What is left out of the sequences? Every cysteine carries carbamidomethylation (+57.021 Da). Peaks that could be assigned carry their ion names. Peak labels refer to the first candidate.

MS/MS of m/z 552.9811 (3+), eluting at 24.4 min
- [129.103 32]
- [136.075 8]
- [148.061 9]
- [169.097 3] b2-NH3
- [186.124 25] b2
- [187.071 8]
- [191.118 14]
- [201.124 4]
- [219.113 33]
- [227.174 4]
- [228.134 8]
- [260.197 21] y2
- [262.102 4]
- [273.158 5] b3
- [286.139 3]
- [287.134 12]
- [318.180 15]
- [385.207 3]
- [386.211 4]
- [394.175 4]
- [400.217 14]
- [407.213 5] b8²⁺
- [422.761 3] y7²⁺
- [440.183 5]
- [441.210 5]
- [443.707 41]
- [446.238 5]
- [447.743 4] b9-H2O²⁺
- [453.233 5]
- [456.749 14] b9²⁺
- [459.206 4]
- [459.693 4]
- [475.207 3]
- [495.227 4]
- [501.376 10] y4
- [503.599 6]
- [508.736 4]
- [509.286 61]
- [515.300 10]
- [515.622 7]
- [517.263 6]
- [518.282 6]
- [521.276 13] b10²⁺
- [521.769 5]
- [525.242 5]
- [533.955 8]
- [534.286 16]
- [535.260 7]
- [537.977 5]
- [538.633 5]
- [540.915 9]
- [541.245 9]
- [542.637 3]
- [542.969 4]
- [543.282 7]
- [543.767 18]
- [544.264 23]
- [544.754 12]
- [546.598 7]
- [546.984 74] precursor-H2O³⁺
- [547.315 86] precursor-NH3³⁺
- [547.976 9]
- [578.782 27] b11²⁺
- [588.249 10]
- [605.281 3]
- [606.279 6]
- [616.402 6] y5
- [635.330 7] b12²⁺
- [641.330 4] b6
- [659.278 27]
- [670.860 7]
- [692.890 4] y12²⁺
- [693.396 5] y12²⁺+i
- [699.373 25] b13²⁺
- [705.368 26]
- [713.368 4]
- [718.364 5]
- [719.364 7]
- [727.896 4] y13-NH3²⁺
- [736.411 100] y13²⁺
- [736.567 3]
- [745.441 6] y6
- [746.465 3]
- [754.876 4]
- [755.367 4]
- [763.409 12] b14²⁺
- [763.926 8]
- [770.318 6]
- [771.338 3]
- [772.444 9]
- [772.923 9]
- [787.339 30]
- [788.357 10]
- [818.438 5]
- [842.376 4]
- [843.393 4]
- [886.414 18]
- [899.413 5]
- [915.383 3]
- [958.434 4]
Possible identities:
  GKSDRPATVEDLKKL - near certain, 99%
Mods: none
Molecular formula: C71H125N21O24
Theoretical neutral mass: 1655.9206 Da
Precursor mass error: +0.5 ppm
Explained intensity: 39%
Backbone bonds with an ion: 10 of 14
Neutral mass: 1655.921 Da
Order taken from the database: G1-K2, D4-P6, A7-T8

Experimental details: Sample details: run type: standard. MS/MS fragmentation: HCD. The sample consists of synthetic peptides.